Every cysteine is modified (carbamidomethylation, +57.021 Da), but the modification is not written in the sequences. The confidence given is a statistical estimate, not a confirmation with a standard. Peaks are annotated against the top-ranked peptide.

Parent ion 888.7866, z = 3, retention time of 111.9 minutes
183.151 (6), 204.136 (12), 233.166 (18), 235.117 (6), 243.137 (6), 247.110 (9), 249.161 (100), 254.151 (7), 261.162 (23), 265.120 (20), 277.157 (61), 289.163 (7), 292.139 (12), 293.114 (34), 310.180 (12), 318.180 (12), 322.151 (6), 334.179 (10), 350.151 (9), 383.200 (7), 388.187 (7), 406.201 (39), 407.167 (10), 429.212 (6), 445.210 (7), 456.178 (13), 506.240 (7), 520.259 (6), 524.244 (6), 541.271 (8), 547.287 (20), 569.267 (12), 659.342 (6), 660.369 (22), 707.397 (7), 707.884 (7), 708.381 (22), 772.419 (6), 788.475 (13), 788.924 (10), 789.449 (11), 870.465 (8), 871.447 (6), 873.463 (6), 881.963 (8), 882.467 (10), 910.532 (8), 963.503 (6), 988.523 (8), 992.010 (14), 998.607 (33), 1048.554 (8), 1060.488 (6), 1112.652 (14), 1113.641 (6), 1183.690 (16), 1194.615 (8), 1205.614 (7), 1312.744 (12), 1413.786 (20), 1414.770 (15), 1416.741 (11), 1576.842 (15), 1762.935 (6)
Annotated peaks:
y2	204.136
y3	318.180
y5	547.287
y6	660.369
y7	788.475
y9	998.607
y10	1112.652
y11	1183.690
y12	1312.744
y13	1413.786
y13++	707.397
y14	1576.842
y14++	788.924
y15	1762.935
y15++	881.963
y16++	963.503
y17++	992.010
y18++	1048.554
y20++	1194.615
b2	277.157
b3	406.201
b4	569.267
y4-NH3	429.212
y15-NH3++	873.463
b3-H2O	388.187
a2	249.161
a4	541.271
internal YT-H2O	247.110
internal YT	265.120
internal YE	293.114
internal YLG	334.179
internal YW	350.151
internal YEY	456.178
internal LGYW	520.259
y15++ 13C	882.467
ID: LYEYLGYWYTEANPLKLTQNGK
Posterior probability: 0.99
Molecular formula: C126H182N28O36; Precursor error: +4.1 ppm; Explained intensity: 70%; Backbone bonds with an ion: 17 of 21; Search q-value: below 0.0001; Neutral mass: 2663.338 Da; Residues whose order the peaks leave open: L1-Y2, P14-L15, T18-Q19, G21-K22

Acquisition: Species sampled: Bombyx mori. Sample details: material: whole animal; time: egg, freshly laid (white); stage: egg. Enzyme used for proteolysis: trypsin. These are HCD spectra acquired on Orbitrap Exploris 480.